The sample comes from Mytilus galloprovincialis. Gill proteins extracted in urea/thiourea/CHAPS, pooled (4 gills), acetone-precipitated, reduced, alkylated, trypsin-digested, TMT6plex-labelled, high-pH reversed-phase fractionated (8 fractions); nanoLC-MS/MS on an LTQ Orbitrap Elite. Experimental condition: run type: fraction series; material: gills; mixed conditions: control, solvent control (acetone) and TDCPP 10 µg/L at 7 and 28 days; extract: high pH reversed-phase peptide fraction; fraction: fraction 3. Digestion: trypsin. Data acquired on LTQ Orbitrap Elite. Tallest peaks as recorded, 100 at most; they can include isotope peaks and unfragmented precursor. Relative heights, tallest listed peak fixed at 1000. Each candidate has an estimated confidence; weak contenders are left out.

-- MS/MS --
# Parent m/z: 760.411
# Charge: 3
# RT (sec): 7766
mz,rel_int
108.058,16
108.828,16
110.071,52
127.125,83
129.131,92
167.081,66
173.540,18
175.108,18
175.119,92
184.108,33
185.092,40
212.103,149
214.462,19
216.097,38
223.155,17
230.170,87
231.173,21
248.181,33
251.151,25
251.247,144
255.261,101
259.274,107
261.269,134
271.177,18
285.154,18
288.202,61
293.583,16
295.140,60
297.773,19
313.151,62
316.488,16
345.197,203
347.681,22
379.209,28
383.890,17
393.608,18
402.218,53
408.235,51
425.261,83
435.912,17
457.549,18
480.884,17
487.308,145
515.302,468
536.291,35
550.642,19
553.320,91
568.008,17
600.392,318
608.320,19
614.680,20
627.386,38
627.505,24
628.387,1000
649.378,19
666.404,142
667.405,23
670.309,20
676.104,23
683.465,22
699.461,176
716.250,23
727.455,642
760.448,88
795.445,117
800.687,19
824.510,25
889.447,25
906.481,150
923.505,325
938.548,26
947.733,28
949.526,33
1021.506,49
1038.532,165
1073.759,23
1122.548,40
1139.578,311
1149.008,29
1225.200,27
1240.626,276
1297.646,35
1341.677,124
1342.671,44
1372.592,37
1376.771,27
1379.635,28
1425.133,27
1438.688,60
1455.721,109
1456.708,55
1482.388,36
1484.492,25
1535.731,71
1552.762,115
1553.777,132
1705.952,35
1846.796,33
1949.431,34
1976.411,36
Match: (tmt)-N(deam)GLLVPNTTTDQELQHIR
Probability: 99%
Alternative assignments: none in contention
Mods: a TMT 6/10/11-plex tag on the N-terminus and deamidation on N1
Formula: C95[13C]4H164N27[15N]O33
Monoisotopic mass: 2278.2120 Da
Share of listed intensity explained: 78%
Bond coverage: 17 of 17
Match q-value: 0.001
Precursor neutral mass: 2278.211 Da
Residues whose order the peaks leave open: none
Fragment ions: [(175.12, "y1+"), (288.20, "y2+"), (425.26, "y3+"), (553.32, "y4+"), (666.40, "y5+"), (795.45, "y6+"), (923.51, "y7+"), (1038.53, "y8+"), (1139.58, "y9+"), (1240.63, "y10+"), (1341.68, "y11+"), (1455.72, "y12+"), (1552.76, "y13+"), (345.20, "b1+"), (402.22, "b2+"), (515.30, "b3+"), (628.39, "b4+"), (727.46, "b5+"), (824.51, "b6+"), (938.55, "b7+"), (271.18, "y2-NH3+"), (408.24, "y3-NH3+"), (536.29, "y4-NH3+"), (649.38, "y5-NH3+"), (906.48, "y7-NH3+"), (1021.51, "y8-NH3+"), (1122.55, "y9-NH3+"), (1438.69, "y12-NH3+"), (1535.73, "y13-NH3+"), (487.31, "a3+"), (600.39, "a4+"), (699.46, "a5+"), (184.11, "int(PN-CO)"), (212.10, "int(PN)"), (216.10, "int(NT)"), (223.16, "int(HI-CO)"), (251.15, "int(HI)"), (295.14, "int(PNT-H2O)"), (313.15, "int(PNT)"), (379.21, "int(LQH)"), (110.07, "immonium H"), (230.17, "whole tag"), (127.13, "reporter ion"), (129.13, "reporter ion"), (231.17, "whole tag isotope"), (667.41, "y5+ isotope"), (1342.67, "y11+ isotope"), (1553.78, "y13+ isotope")]